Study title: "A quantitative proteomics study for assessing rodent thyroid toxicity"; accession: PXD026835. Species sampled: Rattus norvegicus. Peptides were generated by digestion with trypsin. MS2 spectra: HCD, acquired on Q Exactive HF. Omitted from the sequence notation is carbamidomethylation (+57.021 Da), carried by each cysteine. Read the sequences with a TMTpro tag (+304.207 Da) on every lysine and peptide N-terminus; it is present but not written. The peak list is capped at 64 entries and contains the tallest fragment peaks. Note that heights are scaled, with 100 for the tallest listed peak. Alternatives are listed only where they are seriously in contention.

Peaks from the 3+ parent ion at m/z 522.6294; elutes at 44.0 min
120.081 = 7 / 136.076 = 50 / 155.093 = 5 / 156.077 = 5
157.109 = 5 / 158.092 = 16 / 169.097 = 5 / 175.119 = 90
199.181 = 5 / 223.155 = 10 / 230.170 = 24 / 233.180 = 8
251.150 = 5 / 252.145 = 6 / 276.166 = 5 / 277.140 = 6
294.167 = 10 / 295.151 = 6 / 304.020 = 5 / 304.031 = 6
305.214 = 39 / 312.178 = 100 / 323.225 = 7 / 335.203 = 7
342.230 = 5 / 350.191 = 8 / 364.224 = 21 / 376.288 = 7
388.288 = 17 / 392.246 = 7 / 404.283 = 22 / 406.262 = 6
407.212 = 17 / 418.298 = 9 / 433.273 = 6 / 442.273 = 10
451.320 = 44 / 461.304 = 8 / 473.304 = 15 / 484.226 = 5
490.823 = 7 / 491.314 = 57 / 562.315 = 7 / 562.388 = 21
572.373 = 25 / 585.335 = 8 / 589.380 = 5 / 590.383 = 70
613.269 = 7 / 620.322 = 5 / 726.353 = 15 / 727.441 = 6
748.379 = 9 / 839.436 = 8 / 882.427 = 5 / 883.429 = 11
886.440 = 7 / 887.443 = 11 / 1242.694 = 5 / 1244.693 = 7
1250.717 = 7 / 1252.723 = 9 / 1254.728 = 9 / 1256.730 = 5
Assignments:
- 175.119: y1 +R
- 312.178: y2 +H
- 484.226: y4 +GD
- 613.269: y5 +E
- 726.353: y6 +I
- 839.436: y7 +I
- 404.283: b1 +V
- 491.314: b2 +S
- 590.383: b3 +V
- 727.441: b4 +H
- 364.224: b4(2+)
- 157.109: y1-18
- 158.092: y1-17
- 294.167: y2-18
- 295.151: y2-17
- 473.304: b2-18
- 572.373: b3-18
- 376.288: a1
- 562.388: a3
- 223.155: HI-28 internal
- 251.150: HI internal
- 305.214: tag ion
Ranking:
* VSVHIIEGDHR	0.99
Modifications: only the fixed ones | Mass error: +1.1 ppm | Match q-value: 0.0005